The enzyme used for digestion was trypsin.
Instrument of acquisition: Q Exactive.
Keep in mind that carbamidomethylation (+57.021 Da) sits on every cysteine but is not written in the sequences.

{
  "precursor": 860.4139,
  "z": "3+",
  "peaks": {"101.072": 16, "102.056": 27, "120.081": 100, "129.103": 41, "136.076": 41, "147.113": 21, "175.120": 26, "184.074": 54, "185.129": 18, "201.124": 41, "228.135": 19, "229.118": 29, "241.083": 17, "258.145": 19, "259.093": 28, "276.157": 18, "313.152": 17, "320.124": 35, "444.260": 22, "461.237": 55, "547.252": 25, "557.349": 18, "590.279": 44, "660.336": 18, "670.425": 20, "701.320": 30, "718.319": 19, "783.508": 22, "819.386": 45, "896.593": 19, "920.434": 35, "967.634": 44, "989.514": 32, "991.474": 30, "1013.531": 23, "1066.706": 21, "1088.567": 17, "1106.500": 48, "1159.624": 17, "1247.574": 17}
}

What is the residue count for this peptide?
The peptide has 24 residues.

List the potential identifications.
FGDAGVLSLEEEIIDATTQEGQEK
Probability: 99%

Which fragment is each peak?
101.072 [immonium Q] | 102.056 [immonium E] | 120.081 [immonium F] | 129.103 [y1-H2O] | 147.113 [y1] | 201.124 [internal LS] | 228.135 [internal AGV] | 229.118 [internal ID] | 241.083 [internal EE-H2O] | 258.145 [y2-H2O] | 259.093 [internal EE] | 276.157 [y2] | 320.124 [b3] | 461.237 [y4] | 547.252 [b6] | 590.279 [y5] | 660.336 [b7] | 819.386 [y7] | 920.434 [y8] | 991.474 [y9] | 1106.500 [y10] | 1247.574 [b12]

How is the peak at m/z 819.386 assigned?
mz=819.386; ion=y7; description=the last 7 residues (TQEGQEK), charge 1+

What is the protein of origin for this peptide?
Hsp90 chaperone protein kinase-targeting subunit (NCU00472, Q7RXX3), residues 448 to 471.

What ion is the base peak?
m/z 120.081 is labelled immonium F, which refers to the immonium ion of phenylalanine.

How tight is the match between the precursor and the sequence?
Using the theoretical m/z of 860.4168, one obtains an error of -3.4 ppm.